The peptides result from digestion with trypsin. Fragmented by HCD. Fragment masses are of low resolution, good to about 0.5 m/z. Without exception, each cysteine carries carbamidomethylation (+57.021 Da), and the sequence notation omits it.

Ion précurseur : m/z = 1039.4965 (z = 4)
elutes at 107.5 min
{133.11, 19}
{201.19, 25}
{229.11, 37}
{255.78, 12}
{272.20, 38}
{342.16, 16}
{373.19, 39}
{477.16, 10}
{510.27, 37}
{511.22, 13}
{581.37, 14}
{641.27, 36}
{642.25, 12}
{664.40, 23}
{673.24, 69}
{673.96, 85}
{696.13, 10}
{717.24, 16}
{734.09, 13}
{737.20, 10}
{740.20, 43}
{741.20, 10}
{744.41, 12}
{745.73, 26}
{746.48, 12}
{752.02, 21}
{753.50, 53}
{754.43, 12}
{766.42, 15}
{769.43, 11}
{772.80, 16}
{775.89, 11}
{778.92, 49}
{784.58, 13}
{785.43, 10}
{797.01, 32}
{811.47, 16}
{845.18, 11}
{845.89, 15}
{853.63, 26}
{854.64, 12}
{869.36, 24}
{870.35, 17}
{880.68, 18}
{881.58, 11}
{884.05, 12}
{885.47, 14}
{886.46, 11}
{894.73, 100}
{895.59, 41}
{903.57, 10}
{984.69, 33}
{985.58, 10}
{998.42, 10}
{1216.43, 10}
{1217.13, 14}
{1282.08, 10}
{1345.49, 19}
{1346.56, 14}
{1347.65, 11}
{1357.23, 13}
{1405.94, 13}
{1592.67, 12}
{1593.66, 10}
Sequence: EVLPAS(+79.97)PRPDQSRPTGVPTPTSVLSCPSYEEVMHTPR
Chance of being right: 50%
Also possible: EVLPASPRPDQSRPTGVPT(+79.97)PTSVLSCPSYEEVMHTPR - 20%; EVLPASPRPDQSRPTGVPTPTS(+79.97)VLSCPSYEEVMHTPR - 10%
Annotated peaks (top candidate): 201.19 (a2+) | 229.11 (b2+) | 255.78 (y4++ or b5++) | 272.20 (y2+) | 342.16 (b3+) | 373.19 (y3+) | 510.27 (y4+ or b5+) | 581.37 (y9++) | 641.27 (y5+) | 642.25 (y5+ isotope) | 673.24 (y11++) | 740.20 (y6+) | 741.20 (y6+ isotope) | 753.50 (y12++) | 853.63 (y14++) | 869.36 (y7+) | 870.35 (y7+ isotope) | 984.69 (b19-H3PO4++) | 998.42 (y8+) | 1282.08 (b24++) | 1345.49 (y11+) | 1346.56 (y11+ isotope) | 1405.94 (b26++) | 1592.67 (y13+) | 1593.66 (y13+ isotope)